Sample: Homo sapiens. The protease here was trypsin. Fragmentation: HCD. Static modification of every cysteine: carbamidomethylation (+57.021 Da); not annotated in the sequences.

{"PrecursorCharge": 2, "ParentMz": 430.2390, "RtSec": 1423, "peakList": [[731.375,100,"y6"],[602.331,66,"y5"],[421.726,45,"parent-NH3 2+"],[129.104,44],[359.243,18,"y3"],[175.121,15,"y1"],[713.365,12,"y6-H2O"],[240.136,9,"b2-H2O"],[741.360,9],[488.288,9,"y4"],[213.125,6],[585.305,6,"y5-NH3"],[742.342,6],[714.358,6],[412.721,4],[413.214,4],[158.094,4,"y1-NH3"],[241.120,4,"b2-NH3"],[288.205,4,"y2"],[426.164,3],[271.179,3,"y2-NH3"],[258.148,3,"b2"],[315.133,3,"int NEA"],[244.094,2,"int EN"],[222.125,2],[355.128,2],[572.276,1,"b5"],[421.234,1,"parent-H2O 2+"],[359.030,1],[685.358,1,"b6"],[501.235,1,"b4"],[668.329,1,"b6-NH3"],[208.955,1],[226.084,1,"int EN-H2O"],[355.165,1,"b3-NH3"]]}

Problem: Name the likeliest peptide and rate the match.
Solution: KENEALR
P(correct): 0.99
Alternatives: none

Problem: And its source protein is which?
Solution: Golgi-associated PDZ and coiled-coil motif-containing protein (GOPC, Q9HD26), residues 184 to 190.